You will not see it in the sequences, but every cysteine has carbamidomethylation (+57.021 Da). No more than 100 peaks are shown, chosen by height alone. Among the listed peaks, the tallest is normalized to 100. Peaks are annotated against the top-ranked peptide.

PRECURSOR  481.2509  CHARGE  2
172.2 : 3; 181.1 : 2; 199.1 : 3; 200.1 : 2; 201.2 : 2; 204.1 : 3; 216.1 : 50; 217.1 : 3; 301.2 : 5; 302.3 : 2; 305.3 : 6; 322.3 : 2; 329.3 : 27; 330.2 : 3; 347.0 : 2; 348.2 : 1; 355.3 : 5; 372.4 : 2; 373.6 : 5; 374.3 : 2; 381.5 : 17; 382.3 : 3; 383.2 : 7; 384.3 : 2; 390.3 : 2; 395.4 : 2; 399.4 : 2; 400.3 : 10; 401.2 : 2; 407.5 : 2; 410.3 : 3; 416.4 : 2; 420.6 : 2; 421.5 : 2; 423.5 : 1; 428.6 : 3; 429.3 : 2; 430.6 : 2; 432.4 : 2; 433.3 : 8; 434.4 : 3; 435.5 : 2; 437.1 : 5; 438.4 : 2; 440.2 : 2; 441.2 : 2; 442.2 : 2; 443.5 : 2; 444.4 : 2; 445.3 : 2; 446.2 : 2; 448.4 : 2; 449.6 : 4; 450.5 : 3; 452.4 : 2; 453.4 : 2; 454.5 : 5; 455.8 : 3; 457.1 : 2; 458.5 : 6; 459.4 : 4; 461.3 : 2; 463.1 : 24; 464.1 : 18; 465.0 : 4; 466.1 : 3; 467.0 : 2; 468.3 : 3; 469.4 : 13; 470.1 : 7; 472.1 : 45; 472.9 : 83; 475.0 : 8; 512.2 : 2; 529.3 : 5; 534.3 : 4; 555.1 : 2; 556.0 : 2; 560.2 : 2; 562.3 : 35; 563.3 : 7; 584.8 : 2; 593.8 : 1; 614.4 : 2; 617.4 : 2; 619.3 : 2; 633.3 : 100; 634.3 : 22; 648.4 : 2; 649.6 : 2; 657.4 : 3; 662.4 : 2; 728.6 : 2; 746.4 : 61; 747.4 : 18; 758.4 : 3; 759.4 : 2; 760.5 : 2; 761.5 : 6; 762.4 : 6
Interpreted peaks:
- y2 +GK, 204.1
- y3 +T, 305.3
- y4 +Q, 433.3
- y5 +E, 562.3
- y6 +A, 633.3
- y7 +I, 746.4
- b2 +TN, 216.1
- b3 +I, 329.3
- b4 +A, 400.3
- b5 +E, 529.3
- b6 +Q, 657.4
- b7 +T, 758.4
- b2-NH3, 199.1
- b4-NH3, 383.2
- a3, 301.2
- precursor-H2O++, 472.1
- b4-NH3 iso1, 384.3
- b4 iso1, 401.2
- y4 iso1, 434.4
- y5 iso1, 563.3
- y6 iso1, 634.3
- y7 iso1, 747.4
- b7 iso1, 759.4
Sequence: TNIAEQTGK
Confidence: near certain
Not ruled out: none
PTMs: none | Elemental formula: C39H68N12O16 | Monoisotopic mass: 960.4876 Da | Bonds covered: 6 of 8 | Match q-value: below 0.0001 | Order not shown by the fragments: T1-N2, G8-K9

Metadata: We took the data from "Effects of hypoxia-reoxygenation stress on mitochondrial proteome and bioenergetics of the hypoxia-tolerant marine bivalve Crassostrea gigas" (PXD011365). Sample organism: Magallana gigas. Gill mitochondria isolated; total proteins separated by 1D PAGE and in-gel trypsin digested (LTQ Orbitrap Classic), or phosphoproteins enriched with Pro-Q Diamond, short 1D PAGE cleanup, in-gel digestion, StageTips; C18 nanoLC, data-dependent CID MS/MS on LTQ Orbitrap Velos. Experimental condition: material: gill mitochondria; extract: phosphoprotein-enriched mitochondrial proteins. Enzyme used for proteolysis: trypsin. Fragments were measured at unit resolution, so match them within 0.5 m/z.